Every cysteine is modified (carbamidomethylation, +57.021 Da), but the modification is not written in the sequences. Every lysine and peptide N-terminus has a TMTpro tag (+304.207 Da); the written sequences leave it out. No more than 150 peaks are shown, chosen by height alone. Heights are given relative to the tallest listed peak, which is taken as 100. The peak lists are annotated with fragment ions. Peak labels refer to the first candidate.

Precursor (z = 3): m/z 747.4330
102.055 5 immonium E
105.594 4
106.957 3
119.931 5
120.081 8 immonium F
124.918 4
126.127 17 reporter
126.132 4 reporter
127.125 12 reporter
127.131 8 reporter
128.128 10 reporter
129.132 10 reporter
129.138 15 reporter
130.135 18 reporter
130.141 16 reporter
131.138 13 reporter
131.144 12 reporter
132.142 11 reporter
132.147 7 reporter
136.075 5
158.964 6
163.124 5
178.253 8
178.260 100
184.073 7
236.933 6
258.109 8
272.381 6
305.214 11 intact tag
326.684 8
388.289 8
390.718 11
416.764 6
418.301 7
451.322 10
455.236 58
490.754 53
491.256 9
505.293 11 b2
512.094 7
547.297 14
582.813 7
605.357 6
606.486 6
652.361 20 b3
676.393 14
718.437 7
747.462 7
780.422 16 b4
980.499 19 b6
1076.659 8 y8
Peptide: EAFQEALAAAGDKLVV 90%
Modifications: only the fixed ones
Calculated mass: 2239.2709 Da
Error: +2.8 ppm
Bond coverage: 5 of 15
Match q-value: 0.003
Protein: Thioredoxin (Txn, P10639)
Residues: 9-24
Measured neutral mass: 2239.277 Da
Termini: one end was not made by the enzyme

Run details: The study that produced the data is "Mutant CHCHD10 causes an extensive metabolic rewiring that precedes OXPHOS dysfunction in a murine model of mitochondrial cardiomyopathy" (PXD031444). Sample species: Mus musculus. Sample details: material: heart. The peptides come from proteins digested with trypsin. Instrument used: Orbitrap Fusion Lumos. Fragmentation used: HCD.